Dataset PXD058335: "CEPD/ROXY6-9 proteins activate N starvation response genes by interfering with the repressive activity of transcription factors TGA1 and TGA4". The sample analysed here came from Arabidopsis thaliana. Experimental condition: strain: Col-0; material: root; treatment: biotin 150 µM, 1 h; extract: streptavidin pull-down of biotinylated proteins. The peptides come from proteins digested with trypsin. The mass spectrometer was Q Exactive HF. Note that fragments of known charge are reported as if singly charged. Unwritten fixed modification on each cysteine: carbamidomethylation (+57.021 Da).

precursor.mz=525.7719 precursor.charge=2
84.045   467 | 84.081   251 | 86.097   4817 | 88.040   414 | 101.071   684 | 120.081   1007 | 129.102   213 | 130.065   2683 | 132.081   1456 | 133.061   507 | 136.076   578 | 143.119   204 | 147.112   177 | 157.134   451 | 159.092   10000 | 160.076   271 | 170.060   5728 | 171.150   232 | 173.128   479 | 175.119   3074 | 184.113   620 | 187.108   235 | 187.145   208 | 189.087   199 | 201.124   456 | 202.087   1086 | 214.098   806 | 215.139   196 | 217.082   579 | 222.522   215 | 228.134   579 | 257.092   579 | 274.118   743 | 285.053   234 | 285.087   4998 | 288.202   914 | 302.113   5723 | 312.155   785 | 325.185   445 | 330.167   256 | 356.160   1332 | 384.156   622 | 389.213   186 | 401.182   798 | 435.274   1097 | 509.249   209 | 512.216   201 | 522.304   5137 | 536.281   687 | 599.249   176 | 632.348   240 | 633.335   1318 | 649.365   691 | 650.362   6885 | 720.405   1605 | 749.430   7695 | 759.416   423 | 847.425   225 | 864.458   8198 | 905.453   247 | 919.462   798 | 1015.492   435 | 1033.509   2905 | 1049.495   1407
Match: WDVQSFIR (0.99)
Modified residues: none; Precursor mass error: -0.2 ppm; Backbone bonds with an ion: 7 of 7; Neutral mass: 1049.529 Da; Order not shown by the fragments: none
Annotation: 175.119 y1, 288.202 y2, 435.274 y3, 522.304 y4, 650.362 y5, 749.430 y6, 864.458 y7, 302.113 b2, 401.182 b3, 632.348 y5-H2O, 633.335 y5-NH3, 847.425 y7-NH3, 512.216 b4-NH3, 599.249 b5-NH3, 274.118 a2, 228.134 VQ internal, 84.045 Q-NH3 immonium, 86.097 L/I immonium, 88.040 D immonium, 101.071 Q immonium, 120.081 F immonium, 159.092 W immonium